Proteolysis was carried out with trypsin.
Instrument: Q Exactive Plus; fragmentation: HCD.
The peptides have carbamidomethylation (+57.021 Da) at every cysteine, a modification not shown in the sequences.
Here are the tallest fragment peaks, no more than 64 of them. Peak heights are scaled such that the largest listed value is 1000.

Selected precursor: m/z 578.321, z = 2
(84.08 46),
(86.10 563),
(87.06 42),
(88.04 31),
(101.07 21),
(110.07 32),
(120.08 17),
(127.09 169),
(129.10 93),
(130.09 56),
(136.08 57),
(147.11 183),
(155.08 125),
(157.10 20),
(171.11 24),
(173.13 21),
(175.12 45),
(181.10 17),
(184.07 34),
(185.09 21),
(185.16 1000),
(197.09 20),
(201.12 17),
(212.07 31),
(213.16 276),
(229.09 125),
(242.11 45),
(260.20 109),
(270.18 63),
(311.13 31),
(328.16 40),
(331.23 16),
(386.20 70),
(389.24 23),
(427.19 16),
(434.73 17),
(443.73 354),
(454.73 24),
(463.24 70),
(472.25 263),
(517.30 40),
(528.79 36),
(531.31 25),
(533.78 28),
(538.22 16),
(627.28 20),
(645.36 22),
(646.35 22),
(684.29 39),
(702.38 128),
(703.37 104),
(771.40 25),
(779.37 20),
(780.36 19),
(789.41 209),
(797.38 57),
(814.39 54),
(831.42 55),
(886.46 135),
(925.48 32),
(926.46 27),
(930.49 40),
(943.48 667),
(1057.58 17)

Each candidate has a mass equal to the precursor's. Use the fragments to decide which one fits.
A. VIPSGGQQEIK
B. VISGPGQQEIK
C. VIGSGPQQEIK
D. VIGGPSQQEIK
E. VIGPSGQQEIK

Answer: E
The matched b and y ions number 10 for A, 10 for B, 12 for C, 12 for D and 14 for E.

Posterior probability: 0.99
Assigned peaks:
y1	147.11
y2	260.20
y3	389.24
y4	517.30
y5	645.36
y6	702.38
y7	789.41
y8	886.46
y8^2	443.73
y9	943.48
y9^2	472.25
y10^2	528.79
b2	213.16
b3	270.18
y1-H2O	129.10
y1-NH3	130.09
y7-H2O	771.40
y7-H2O^2	386.20
y8-H2O^2	434.73
y9-H2O	925.48
y9-NH3	926.46
y9-H2O^2	463.24
a2	185.16
GP-CO internal	127.09
GP internal	155.08
PS-CO internal	157.10
IG internal	171.11
PS internal	185.09
GPS internal	242.11
PSGQQE internal	627.28
Imm-K-NH3	84.08
Imm-L/I	86.10
Imm-Q	101.07